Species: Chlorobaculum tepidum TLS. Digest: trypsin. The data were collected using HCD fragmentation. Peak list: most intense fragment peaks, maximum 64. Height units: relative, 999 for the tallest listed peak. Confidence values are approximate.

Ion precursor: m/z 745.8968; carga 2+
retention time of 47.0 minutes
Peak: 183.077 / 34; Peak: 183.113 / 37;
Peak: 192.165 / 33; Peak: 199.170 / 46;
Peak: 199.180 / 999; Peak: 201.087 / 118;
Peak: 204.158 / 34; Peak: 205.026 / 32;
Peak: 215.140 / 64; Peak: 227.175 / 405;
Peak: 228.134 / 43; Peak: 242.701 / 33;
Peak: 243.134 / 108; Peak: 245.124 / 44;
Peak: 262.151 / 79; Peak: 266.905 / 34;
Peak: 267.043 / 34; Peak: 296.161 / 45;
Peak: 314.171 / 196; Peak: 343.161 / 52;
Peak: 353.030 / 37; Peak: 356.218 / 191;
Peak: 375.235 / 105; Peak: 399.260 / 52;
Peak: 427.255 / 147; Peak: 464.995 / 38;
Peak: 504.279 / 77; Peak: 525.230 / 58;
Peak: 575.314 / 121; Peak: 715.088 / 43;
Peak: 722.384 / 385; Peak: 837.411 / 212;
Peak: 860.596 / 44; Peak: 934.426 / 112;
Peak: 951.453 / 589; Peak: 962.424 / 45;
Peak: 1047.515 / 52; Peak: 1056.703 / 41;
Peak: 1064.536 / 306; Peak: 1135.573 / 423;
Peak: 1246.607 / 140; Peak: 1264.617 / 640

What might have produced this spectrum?
  LIEALNDFAELSR (near certain)

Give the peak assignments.
y2 (262.151), y3 (375.235), y4 (504.279), y5 (575.314), y6 (722.384), y7 (837.411), y8 (951.453), y9 (1064.536), y10 (1135.573), y11 (1264.617), b2 (227.175), b3 (356.218), b4 (427.255), y2-NH3 (245.124), y8-NH3 (934.426), y9-NH3 (1047.515), y11-H2O (1246.607), a2 (199.180), a4 (399.260), int. EA-H2O (183.077), int. EA (201.087), int. IE-CO (215.140), int. LN (228.134), int. IE (243.134), int. IEA-H2O (296.161), int. IEA (314.171), int. LND (343.161)

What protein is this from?
threonine-phosphate decarboxylase (CT0939, Q8KDV5), residues 346 to 358.

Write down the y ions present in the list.
y2, y3, y4, y5, y6, y7, y8, y9, y10 and y11.